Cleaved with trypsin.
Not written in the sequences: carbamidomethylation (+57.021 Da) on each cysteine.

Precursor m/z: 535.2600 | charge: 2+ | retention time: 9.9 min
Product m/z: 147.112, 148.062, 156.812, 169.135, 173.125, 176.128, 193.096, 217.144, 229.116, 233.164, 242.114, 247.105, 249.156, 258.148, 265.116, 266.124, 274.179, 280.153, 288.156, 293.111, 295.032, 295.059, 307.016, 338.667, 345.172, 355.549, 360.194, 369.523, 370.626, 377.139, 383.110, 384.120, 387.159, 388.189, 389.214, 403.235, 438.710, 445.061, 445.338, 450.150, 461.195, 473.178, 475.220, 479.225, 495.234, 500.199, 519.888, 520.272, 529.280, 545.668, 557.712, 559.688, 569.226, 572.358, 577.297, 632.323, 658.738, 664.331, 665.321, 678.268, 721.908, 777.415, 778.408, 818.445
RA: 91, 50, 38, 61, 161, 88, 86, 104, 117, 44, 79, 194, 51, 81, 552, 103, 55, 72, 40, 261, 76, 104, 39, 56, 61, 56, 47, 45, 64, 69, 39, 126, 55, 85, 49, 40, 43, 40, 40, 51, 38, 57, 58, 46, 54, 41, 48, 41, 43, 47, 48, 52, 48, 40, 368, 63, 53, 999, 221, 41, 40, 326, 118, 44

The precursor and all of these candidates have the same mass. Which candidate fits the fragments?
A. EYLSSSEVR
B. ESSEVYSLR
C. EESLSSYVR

EYLSSSEVR (A). Ion matches (b and y): 6 for A, 0 for B and 0 for C.

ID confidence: 95%
Fragment ions:
403.235,y3
577.297,y5
664.331,y6
777.415,y7
389.214,y7^2
293.111,b2
388.189,b3-18
475.220,b4-18
265.116,a2
288.156,internal LSS